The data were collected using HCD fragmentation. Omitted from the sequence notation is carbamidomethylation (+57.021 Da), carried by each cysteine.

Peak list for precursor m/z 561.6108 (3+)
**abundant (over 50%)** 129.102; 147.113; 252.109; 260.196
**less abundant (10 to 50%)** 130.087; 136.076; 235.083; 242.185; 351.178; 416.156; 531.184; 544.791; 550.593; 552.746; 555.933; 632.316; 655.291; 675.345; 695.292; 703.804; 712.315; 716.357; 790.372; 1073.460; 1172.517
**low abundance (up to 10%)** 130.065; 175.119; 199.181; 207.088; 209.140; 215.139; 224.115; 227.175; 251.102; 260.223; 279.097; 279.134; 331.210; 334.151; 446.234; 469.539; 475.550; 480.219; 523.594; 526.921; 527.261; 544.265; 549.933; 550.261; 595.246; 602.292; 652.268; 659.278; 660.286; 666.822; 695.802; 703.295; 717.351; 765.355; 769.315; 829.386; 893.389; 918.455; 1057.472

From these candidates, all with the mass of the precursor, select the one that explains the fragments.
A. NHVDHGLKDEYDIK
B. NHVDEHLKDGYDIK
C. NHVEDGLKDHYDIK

Candidate C. b and y ions matched in the spectrum: 8 for A, 9 for B and 14 for C.

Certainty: 99%
Ion assignments:
y1: 147.113
y2: 260.196
y5: 675.345
y6: 790.372
y9^2: 544.791
y11^2: 666.822
y12^2: 716.357
y13^3: 523.594
b2: 252.109
b3: 351.178
b4: 480.219
b5: 595.246
b6: 652.268
b7: 765.355
b12^2: 712.315
y1-18: 129.102
y1-17: 130.087
y2-18: 242.185
b2-17: 235.083
b3-17: 334.151
b12-17^2: 703.804
a2: 224.115
p-17^3: 555.933
int. YD-28: 251.102
int. YD: 279.097
int. DHY: 416.156
int. DHYD: 531.184
immonium Y: 136.076